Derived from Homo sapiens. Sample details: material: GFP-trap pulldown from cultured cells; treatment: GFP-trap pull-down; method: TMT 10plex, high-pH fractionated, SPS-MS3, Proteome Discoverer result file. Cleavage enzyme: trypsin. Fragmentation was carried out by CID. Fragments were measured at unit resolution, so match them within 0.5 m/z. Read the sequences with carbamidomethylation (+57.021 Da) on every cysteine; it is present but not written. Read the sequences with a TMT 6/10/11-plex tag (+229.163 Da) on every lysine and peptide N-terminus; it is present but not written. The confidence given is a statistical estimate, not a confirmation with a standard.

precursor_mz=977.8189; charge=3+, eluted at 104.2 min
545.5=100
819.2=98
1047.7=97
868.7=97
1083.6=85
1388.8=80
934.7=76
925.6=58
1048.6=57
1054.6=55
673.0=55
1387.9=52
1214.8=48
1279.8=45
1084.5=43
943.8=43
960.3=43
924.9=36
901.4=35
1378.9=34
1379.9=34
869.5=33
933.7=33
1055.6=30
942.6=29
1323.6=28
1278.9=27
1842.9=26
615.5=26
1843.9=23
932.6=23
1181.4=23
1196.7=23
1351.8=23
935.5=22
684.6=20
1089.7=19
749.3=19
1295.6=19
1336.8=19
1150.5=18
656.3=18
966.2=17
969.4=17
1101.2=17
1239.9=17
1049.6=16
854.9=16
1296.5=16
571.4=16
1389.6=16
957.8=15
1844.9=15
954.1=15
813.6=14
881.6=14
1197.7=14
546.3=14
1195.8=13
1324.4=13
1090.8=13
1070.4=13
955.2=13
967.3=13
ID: GPASNYLDQMEEYDKVEEISR - 0.99
Mods: only the fixed ones | Molecular formula: C121[13C]8H201N29[15N]2O44S | Calculated mass: 2930.4373 Da | Precursor error: -0.8 ppm | Explained intensity: 33% | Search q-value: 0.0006 | Stretches of unproven order: P2-S4, Q9-M10, Y13-D14, K15-V16, I19-S20
Assignments:
- 1089.7: y7
- 545.5: y7++
- 684.6: y9++
- 749.3: y10++
- 813.6: y11++
- 1195.8: y17++
- 1323.6: y20++
- 656.3: b5
- 819.2: b6
- 932.6: b7
- 1047.7: b8
- 1842.9: b14
- 1150.5: b16++
- 1214.8: b17++
- 1278.9: b18++
- 1378.9: b20++
- 1048.6: b8 13C
- 1090.8: y7 13C
- 1843.9: b14 13C